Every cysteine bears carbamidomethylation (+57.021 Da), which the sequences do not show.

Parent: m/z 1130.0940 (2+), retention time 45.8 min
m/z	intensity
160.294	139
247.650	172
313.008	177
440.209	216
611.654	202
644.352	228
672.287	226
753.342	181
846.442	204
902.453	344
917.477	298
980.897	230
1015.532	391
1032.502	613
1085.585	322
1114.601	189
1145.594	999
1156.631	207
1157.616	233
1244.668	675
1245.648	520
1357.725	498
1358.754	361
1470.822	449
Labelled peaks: 644.35 = y(6), 672.29 = b(7)-H2O, 846.44 = y(8), 902.45 = b(9), 917.48 = y(9), 1015.53 = b(10), 1032.50 = y(10), 1114.60 = b(11), 1145.59 = y(11), 1244.67 = y(12), 1357.73 = y(13), 1470.82 = y(14)
Best match: SSGEVTEVLLVIDATTGQNGLR
Reliability: good, 90%
Mods: none; Precursor mass error: -0.9 ppm; Intensity explained: 63%; Measured neutral mass: 2258.173 Da; Order taken from the database: S1-V8, G17-R22

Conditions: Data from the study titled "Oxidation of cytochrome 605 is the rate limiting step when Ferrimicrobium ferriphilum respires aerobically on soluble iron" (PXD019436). The sample was taken from Ferrimicrobium acidiphilum DSM 19497. Experimental condition: strain: DSM 19497; material: cells. Peptides were produced with trypsin as the protease. Tandem mass spectra were obtained on Orbitrap Fusion by means of HCD fragmentation.